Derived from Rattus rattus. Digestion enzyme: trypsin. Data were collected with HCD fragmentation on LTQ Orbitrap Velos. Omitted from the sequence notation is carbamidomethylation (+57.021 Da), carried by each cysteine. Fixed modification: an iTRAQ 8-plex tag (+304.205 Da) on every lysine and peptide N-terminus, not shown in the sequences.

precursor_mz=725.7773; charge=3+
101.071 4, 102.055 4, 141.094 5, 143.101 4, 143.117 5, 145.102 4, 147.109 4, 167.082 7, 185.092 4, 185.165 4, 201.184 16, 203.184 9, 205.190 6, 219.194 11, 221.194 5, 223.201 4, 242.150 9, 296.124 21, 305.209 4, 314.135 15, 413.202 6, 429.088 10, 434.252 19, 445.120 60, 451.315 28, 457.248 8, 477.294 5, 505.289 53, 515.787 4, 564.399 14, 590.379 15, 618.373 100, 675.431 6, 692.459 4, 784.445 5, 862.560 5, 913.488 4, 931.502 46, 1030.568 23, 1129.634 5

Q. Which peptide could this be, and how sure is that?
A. EAIPSEVVLAGIQLK
Confidence in the match: 99%

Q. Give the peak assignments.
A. {"Imm-Q": 101.071, "Imm-E": 102.055, "internal-PS-H2O": 167.082, "internal-PS": 185.092, "internal-IQ": 242.150, "internal-PSE-H2O": 296.124, "cleaved tag": 305.209, "internal-PSE": 314.135, "internal-PSEV": 413.202, "b1": 434.252, "y1": 451.315, "a2": 477.294, "b2": 505.289, "y2": 564.399, "a3": 590.379, "b3": 618.373, "y3-NH3": 675.431, "y3": 692.459, "b5-H2O": 784.445, "y5": 862.560, "b6-H2O": 913.488, "b6": 931.502, "b7": 1030.568, "b8": 1129.634}